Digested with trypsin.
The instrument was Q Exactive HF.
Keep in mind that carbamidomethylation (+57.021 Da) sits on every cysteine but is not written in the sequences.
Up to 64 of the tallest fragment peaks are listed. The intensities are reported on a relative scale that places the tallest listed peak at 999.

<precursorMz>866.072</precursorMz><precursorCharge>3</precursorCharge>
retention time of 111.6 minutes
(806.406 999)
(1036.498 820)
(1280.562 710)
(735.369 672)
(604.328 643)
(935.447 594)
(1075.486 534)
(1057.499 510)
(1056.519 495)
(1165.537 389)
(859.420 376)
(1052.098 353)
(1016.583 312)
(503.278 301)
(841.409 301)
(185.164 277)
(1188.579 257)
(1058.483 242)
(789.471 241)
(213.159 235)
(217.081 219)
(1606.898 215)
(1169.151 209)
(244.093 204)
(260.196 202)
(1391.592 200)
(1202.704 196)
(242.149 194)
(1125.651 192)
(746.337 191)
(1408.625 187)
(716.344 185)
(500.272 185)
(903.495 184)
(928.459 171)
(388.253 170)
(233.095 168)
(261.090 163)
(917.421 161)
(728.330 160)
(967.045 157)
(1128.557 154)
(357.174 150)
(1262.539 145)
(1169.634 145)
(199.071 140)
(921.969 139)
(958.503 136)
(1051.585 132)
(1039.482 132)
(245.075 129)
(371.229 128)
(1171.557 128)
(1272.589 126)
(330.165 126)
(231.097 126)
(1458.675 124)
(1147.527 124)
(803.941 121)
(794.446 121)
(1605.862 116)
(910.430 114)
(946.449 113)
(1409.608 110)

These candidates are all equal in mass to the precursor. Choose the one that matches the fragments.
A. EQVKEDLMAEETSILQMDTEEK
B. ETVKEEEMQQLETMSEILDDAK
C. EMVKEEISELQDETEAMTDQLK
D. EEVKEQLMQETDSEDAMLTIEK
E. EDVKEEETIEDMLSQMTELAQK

The peptide is EMVKEEISELQDETEAMTDQLK (C).

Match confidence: secure
Assignments:
- y7, 806.41
- y9, 1036.50
- y11, 1280.56
- y6, 735.37
- y5, 604.33
- y8, 935.45
- b9, 1075.49
- y10, 1165.54
- b7, 859.42
- y4, 503.28
- b7-H2O, 841.41
- b10, 1188.58
- internal-SE, 217.08
- internal-QD, 244.09
- y2, 260.20
- y12-NH3, 1391.59
- internal-LQ, 242.15
- b6, 746.34
- y12, 1408.63
- internal-KEEI, 500.27
- y3, 388.25
- a2, 233.10
- b2, 261.09
- y16-NH3^2, 917.42
- b6-H2O, 728.33
- internal-LQD, 357.17
- internal-SE-H2O, 199.07
- internal-DE, 245.08
- y3-NH3, 371.23
- b10-NH3, 1171.56
- internal-EIS, 330.17
- internal-ET, 231.10
- y10-H2O, 1147.53
- b8, 946.45